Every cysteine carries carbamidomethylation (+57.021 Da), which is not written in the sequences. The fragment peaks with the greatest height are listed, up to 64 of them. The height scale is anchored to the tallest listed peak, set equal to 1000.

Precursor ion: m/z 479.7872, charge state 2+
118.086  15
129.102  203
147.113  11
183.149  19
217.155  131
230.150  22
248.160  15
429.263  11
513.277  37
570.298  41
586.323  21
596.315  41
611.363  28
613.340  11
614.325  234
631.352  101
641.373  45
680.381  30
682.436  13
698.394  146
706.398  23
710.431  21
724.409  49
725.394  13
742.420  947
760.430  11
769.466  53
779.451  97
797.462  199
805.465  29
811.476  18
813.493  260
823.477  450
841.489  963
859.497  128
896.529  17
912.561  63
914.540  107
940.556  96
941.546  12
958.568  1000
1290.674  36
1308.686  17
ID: TPRGTTKVV
Estimated confidence: 99%
Modified residues: none
Calculated monoisotopic mass: 957.5607 Da
Precursor mass error: -0.9 ppm
Intensity explained: 73%
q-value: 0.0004
Species: Homo sapiens
Measured neutral mass: 957.560 Da
Annotated peaks:
118.086  15 y1
129.102  203 ?
147.113  11 ?
183.149  19 ?
217.155  131 y2
230.150  22 int. TK
248.160  15 ?
429.263  11 y8²⁺
513.277  37 b5
570.298  41 ?
586.323  21 ?
596.315  41 b6-H2O
611.363  28 ?
613.340  11 ?
614.325  234 b6
631.352  101 ?
641.373  45 int. PRGTTK
680.381  30 ?
682.436  13 ?
698.394  146 ?
706.398  23 ?
710.431  21 ?
724.409  49 b7-H2O
725.394  13 b7-NH3
742.420  947 b7
760.430  11 ?
769.466  53 ?
779.451  97 ?
797.462  199 ?
805.465  29 ?
811.476  18 ?
813.493  260 a8
823.477  450 b8-H2O
841.489  963 b8
859.497  128 ?
896.529  17 ?
912.561  63 ?
914.540  107 ?
940.556  96 ?
941.546  12 ?
958.568  1000 p
1290.674  36 ?
1308.686  17 ?

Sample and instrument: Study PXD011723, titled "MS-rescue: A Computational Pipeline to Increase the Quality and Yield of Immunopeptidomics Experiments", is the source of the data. Source organism: Homo sapiens. The samples were not digested with a protease. Mass spectrometer: Orbitrap Fusion Lumos.